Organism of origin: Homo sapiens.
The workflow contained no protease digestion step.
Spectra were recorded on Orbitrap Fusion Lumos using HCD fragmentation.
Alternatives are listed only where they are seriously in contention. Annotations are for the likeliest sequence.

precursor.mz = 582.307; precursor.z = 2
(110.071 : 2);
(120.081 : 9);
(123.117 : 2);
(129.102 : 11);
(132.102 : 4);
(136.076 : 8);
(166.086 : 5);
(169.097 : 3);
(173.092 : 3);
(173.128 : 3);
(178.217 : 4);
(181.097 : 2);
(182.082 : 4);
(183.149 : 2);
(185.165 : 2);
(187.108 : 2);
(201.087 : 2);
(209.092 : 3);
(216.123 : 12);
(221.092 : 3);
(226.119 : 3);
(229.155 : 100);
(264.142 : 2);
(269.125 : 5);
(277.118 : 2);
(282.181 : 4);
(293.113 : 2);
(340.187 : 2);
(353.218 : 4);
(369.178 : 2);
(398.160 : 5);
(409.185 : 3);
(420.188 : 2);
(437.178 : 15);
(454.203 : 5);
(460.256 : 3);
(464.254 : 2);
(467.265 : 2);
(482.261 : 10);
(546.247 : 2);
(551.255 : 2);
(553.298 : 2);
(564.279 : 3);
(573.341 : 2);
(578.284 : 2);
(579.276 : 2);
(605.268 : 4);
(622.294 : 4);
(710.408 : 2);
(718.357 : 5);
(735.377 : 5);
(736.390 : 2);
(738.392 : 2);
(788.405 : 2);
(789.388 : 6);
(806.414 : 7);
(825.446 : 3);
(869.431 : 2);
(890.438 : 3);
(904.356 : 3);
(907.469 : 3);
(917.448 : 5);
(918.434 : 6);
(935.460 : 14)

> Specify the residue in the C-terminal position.
Leucine or isoleucine, symbol L/I.

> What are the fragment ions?
y_1 +L 132.102; y_2 +P 229.155; y_7 710.408; b_6 454.203; b_7 +P 551.255; b_8 +A 622.294; b_9 +L 735.377; b_10 +A 806.414; b_11 +E 935.460; y_3-H2O 340.187; b_6-NH3 437.178; b_8-NH3 605.268; b_9-NH3 718.357; b_10-H2O 788.405; b_10-NH3 789.388; b_11-H2O 917.448; b_11-NH3 918.434; int PA 169.097; int AE-CO 173.092; int AE 201.087; int PGN 269.125; int PAL 282.181; int PALA 353.218; int PALAE 482.261

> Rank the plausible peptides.
#1 AGGPGNPALAEPL: very high

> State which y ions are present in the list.
y1, y2 and y7.

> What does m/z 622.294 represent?
The m/z 622.294 peak is b_8, meaning the first 8 residues (AGGPGNPA), charge 1+.